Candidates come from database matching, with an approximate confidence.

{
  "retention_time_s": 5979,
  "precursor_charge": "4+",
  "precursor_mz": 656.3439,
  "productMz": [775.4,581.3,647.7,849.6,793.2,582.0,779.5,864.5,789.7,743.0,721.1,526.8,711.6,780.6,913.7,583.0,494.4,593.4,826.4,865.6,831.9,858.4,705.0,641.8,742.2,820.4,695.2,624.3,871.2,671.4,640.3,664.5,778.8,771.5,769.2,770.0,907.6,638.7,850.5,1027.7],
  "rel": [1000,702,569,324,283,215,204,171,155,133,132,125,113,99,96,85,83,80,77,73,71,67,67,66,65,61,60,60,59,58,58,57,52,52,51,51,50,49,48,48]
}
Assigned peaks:
ion	m/z
y_19^3	775.4
y_14^3	581.3
b_14-H2O^2	849.6
b_13-H2O^2	793.2
y_7	779.5
b_8-H2O	864.5
y_13^2	789.7
y_18^3	743.0
y_12^2	721.1
y_13^3	526.8
b_12-H2O^2	711.6
y_7 isotope	780.6
b_15-H2O^2	913.7
y_4	494.4
y_5	593.4
y_14^2	871.2
y_6	664.5
y_8	907.6
b_9-H2O	1027.7
Putative peptide: EGLPLRSEYHEQYLKDAVLSFK (99%)
PTMs: none
Chemical formula: C120H184N30O36
Theoretical neutral mass: 2621.3490 Da
Precursor error: -0.9 ppm
Share of listed intensity explained: 67%
Bond coverage: 10 of 21
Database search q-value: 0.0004
Protein: 5-methyltetrahydropteroyltriglutamate--homocysteine methyltransferase (metE, A6QE38)
Residues: 594-615
Precursor neutral mass: 2621.346 Da
Residues whose order the peaks leave open: E1-L3, L5-E8, E11-L14, L19-K22

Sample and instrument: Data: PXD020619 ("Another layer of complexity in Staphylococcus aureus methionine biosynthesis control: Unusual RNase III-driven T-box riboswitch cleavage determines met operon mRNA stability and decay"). The sample was taken from Staphylococcus aureus subsp. aureus str. Newman. Proteolytic enzyme: trypsin. The technique used to fragment the peptides was CID. Fragment m/z values are accurate only to about 0.5.